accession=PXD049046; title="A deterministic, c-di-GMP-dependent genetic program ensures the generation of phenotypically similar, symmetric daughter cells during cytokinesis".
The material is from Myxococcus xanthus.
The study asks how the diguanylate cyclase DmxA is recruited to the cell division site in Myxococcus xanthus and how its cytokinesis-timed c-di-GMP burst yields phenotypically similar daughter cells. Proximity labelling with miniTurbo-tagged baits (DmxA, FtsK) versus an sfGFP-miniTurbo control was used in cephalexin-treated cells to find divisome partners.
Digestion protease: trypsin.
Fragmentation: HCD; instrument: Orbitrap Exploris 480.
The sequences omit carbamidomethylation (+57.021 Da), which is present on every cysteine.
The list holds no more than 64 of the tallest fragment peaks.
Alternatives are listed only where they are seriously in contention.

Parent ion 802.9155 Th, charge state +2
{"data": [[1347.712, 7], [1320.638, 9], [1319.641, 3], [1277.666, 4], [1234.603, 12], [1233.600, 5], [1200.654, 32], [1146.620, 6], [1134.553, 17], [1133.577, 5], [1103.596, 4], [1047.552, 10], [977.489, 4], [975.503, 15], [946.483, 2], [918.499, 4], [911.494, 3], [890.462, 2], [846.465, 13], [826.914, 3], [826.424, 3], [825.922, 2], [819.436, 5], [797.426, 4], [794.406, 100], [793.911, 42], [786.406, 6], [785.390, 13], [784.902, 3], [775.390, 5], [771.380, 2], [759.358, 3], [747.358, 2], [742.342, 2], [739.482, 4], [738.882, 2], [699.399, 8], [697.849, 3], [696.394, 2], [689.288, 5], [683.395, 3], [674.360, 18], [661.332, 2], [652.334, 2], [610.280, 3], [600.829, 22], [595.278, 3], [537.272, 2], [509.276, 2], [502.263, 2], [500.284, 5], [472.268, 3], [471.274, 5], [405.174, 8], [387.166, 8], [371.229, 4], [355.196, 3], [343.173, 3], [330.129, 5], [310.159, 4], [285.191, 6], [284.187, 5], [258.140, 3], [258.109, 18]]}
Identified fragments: 258.11 b2 | 355.20 internal-PKE | 387.17 b3-H2O | 405.17 b3 | 502.26 internal-EFPK | 600.83 y8++ | 674.36 y9++ | 699.40 y4 | 738.88 y10++ | 742.34 b6-NH3 | 759.36 b6 | 793.91 precursor-H2O++ | 794.41 precursor-NH3++ | 846.47 y5 | 975.50 y6 | 1103.60 y7 | 1200.65 y8 | 1347.71 y9
Peptide call: QEFPKEFGK[+226.0776]IR [high]
Mods: biotinylation on K9; Chemical formula: C74H113N19O19S; Intensity explained: 60%; Bond coverage: 7 of 10; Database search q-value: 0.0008; Order taken from the database: G8-R11